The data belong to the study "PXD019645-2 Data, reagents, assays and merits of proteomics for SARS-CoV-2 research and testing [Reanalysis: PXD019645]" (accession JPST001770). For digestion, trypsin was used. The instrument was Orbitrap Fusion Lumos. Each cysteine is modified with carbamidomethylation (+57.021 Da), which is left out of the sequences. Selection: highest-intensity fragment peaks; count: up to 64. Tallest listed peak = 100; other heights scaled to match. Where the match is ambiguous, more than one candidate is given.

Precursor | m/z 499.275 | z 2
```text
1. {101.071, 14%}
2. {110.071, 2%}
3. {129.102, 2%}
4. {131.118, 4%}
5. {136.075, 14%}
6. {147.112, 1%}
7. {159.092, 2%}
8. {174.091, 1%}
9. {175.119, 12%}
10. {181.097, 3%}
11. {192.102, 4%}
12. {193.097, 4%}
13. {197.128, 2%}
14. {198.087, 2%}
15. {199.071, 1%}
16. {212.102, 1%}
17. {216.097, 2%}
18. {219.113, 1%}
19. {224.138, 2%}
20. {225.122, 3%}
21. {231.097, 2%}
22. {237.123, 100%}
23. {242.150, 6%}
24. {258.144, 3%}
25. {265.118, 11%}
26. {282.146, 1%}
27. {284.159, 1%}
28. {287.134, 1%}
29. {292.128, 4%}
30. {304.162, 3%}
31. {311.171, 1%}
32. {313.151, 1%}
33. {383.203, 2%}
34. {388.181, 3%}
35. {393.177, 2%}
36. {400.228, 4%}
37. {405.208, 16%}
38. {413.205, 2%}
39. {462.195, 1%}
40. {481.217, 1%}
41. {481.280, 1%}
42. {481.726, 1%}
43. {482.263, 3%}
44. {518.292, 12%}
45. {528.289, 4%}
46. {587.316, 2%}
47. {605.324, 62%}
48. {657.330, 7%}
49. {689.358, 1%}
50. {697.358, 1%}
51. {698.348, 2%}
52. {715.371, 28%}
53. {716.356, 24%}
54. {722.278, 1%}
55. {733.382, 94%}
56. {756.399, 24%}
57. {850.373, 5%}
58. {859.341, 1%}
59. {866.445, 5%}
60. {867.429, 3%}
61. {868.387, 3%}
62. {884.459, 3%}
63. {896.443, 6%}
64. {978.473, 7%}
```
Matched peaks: 101.07 -> Q immonium; 175.12 -> y(1); 224.14 -> b(2)-H2O; 225.12 -> b(2)-NH3; 242.15 -> b(2); 383.20 -> y(3)-NH3; 400.23 -> y(3); 528.29 -> y(4); 657.33 -> y(5); 756.40 -> y(6); 866.45 -> y(7)-H2O; 867.43 -> y(7)-NH3; 884.46 -> y(7)
Interpretation: IQVEQPQR
Match probability: 0.90
Competing matches: n/a
PTMs: none
Theoretical neutral mass: 996.5352 Da
Intensity explained: 16%
Cleavages seen: 6 of 7